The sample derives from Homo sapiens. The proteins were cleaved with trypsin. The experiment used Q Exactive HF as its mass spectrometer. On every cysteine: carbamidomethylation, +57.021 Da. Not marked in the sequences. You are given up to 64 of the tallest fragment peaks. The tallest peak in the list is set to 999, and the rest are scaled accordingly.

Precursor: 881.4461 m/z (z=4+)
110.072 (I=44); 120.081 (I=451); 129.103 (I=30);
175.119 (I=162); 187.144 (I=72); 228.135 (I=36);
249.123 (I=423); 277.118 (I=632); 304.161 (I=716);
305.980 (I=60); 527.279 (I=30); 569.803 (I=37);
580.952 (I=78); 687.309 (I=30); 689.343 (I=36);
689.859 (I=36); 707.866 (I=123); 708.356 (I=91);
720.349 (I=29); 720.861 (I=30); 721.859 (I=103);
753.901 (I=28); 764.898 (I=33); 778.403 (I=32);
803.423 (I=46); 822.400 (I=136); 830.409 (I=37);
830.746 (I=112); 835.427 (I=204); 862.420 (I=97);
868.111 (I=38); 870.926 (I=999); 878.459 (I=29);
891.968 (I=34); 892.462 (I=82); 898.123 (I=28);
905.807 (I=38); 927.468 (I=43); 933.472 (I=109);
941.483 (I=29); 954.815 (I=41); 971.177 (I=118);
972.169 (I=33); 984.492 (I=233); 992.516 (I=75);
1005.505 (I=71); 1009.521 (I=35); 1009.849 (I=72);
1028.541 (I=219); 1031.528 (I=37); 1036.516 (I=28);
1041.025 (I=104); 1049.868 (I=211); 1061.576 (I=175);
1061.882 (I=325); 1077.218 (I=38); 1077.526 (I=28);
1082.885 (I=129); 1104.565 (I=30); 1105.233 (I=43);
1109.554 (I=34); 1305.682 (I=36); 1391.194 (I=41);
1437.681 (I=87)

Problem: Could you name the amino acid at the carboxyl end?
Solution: Arginine (R).

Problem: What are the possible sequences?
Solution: FEVGDIM[Oxidation]LIRDHINLPGFSGQNPLRGPNDER [99%]

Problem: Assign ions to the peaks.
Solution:
m/z 870.926: y16 2+
m/z 304.161: y2
m/z 277.118: b2
m/z 120.081: imm. F
m/z 249.123: a2
m/z 984.492: y18 2+
m/z 1049.868: y28 3+
m/z 835.427: b14 2+
m/z 175.119: y1
m/z 822.400: y15 2+
m/z 1082.885: y29 3+
m/z 1041.025: y19 2+
m/z 721.859: b12 2+
m/z 862.420: y16-NH3 2+
m/z 580.952: y16 3+
m/z 992.516: y26 3+
m/z 110.072: imm. H
m/z 927.468: y17 2+
m/z 954.815: y25 3+
m/z 868.111: y23 3+
m/z 905.807: y24 3+
m/z 830.409: y22 3+
m/z 228.135: internal IN
m/z 891.968: b15 2+
m/z 1109.554: y20 2+
m/z 778.403: b13 2+
m/z 527.279: y9 2+
m/z 687.309: y6
m/z 720.349: y13 2+
m/z 1077.526: b19-NH3 2+
m/z 1036.516: y9-NH3

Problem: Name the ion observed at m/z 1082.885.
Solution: The m/z 1082.885 peak is y29 3+, meaning the last 29 residues (VGDIMLIRDHINLPGFSGQNPLRGPNDER), charge 3+.

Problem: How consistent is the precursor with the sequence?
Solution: m/z calculated: 881.4441. Resulting error: +2.2 ppm.

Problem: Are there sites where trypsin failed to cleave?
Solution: After R10 and R25; 2 in total.

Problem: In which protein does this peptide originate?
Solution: Purine nucleoside phosphorylase (PNP, P00491), residues 124 to 154.